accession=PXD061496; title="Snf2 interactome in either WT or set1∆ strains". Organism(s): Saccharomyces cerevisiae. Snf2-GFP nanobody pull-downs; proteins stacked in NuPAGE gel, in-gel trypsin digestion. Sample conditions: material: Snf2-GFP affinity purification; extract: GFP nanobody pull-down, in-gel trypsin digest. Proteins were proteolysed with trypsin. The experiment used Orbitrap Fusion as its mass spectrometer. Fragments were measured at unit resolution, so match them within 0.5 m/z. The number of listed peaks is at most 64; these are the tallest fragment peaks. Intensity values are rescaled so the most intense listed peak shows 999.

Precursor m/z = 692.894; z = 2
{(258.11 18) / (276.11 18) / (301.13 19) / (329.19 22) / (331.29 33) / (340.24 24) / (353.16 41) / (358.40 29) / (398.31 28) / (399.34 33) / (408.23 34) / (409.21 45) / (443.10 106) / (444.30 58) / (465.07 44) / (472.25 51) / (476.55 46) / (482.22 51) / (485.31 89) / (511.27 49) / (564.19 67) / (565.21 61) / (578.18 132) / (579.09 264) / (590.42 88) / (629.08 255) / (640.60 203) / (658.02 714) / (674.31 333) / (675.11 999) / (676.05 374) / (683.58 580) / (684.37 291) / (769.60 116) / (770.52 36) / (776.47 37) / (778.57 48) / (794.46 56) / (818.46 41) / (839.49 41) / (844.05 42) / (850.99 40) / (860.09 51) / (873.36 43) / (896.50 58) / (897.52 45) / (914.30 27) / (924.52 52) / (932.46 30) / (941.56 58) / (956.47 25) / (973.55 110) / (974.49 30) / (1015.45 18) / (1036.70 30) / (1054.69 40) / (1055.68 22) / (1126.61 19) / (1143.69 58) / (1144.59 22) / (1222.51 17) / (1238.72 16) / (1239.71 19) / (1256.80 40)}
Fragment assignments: -
Best candidate: not identified
Measured neutral mass: 1383.773 Da